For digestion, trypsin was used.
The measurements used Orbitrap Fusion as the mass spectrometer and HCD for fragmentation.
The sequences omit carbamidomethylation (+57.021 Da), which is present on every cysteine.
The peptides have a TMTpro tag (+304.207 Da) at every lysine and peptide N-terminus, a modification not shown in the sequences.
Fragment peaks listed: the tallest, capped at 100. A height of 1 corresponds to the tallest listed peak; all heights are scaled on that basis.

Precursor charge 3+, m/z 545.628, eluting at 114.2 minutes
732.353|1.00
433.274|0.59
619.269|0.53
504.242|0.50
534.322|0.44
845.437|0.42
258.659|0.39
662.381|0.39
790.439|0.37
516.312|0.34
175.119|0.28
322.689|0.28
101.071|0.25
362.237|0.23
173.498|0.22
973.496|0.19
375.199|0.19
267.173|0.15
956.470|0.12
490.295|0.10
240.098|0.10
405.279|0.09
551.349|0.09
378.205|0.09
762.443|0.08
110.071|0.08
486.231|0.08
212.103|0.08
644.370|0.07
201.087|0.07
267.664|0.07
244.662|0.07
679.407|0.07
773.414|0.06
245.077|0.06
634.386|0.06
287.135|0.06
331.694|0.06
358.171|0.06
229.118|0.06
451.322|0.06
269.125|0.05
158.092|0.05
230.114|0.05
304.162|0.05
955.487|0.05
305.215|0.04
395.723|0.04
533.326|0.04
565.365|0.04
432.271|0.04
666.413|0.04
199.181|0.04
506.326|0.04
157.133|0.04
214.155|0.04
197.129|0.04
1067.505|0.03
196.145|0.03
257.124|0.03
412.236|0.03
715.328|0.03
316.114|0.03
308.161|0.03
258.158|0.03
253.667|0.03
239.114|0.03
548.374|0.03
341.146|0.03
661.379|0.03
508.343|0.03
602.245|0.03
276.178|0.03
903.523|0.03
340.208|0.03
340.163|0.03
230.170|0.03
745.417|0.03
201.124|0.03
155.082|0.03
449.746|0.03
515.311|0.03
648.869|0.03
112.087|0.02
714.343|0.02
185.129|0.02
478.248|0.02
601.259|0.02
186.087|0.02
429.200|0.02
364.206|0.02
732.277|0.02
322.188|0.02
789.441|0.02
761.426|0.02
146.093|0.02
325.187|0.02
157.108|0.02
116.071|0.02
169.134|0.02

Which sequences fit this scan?
GATQQILDEAER, almost certain

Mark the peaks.
Imm-Q (101.07); Imm-R-17 (112.09); y1-18 (157.11); y1-17 (158.09); y1 (175.12); internal EA (201.09); internal LD-28 (201.12); internal TQ-18 (212.10); internal LD (229.12); internal TQ (230.11); internal DE (245.08); internal QQ (257.12); y2-17 (287.14); y2 (304.16); cleaved tag (305.22); internal DEA (316.11); y3-17 (358.17); b1 (362.24); y3 (375.20); a2 (405.28); internal LDEA (429.20); b2 (433.27); y8-18^2+ (478.25); y4-18 (486.23); y4 (504.24); a3 (506.33); b3-18 (516.31); b3 (534.32); y5-18 (601.26); y5-17 (602.25); y5 (619.27); a4 (634.39); b4-18 (644.37); b4 (662.38); y6-18 (714.34); y6-17 (715.33); y6 (732.35); a5 (762.44); b5-17 (773.41); b5 (790.44); y7 (845.44); b6 (903.52); y8-18 (955.49); y8-17 (956.47); y8 (973.50)